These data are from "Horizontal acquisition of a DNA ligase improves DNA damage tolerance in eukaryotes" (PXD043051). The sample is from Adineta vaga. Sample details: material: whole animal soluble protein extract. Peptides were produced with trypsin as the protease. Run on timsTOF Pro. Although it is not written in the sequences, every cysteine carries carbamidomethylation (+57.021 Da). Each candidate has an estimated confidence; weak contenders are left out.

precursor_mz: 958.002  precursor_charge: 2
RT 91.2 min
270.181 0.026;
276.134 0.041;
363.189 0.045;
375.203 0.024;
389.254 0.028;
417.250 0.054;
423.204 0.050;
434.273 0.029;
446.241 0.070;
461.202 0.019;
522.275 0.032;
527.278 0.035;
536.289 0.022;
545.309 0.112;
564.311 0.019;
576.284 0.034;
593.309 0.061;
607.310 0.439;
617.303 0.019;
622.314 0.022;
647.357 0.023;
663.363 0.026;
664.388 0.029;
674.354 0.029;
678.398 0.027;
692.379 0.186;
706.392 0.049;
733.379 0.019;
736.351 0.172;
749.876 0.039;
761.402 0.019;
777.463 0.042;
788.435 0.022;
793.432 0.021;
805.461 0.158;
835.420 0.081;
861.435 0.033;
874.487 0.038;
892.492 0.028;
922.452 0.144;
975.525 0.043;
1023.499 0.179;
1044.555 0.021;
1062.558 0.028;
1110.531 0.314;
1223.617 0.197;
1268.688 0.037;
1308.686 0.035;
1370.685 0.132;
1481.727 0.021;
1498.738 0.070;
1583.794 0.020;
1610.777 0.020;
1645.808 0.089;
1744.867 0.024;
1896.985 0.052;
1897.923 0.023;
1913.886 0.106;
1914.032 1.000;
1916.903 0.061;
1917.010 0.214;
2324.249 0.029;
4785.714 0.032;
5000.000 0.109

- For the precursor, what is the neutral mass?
  Computed: 1913.989 Da. Method: (m/z − 1.00728) × 2.

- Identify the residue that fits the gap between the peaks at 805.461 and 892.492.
  The spacing comes out at 87.031. That corresponds to serine (S), residue mass 87.032.

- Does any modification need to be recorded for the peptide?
  No.

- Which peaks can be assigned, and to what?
  - 363.189: y3 +TDK
- 607.310: y5 +PF
- 736.351: y6 +E
- 835.420: y7 +V
- 922.452: y8 +S
- 1023.499: y9 +T
- 1110.531: y10 +S
- 1223.617: y11 +L
- 1370.685: y12 +F
- 1498.738: y13 +Q
- 749.876: y13(2+)
- 1645.808: y14 +F
- 1744.867: y15 +V
- 270.181: b3 +VAV
- 417.250: b4 +F
- 545.309: b5 +Q
- 692.379: b6 +F
- 805.461: b7 +L
- 892.492: b8 +S
- 1308.686: b12
- 1481.727: y13-NH3
- 788.435: b7-NH3
- 874.487: b8-H2O
- 975.525: b9-H2O
- 1062.558: b10-H2O
- 389.254: a4
- 777.463: a7
- 276.134: FQ internal
- 375.203: VFQ internal
- 423.204: FQF internal
- 446.241: AVFQ internal
- 461.202: PFTD internal
- 522.275: VFQF internal
- 536.289: FQFL internal

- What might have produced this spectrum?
  VAVFQFLSTSVEPFTDK
Confidence in the match: 99%
Not ruled out: none

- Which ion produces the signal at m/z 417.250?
  The ion observed at m/z 417.250 is b4. It represents the first 4 residues (VAVF), charge 1+.

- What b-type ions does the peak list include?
  b3, b4, b5, b6, b7, b8 and b12.

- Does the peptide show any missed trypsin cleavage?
  None present.

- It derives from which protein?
  Metal transporter CNNM2 (EDS130_LOCUS26855, A0A813SXC0, Adineta ricciae), residues 567 to 583 (other genes whose proteins hold it: 1).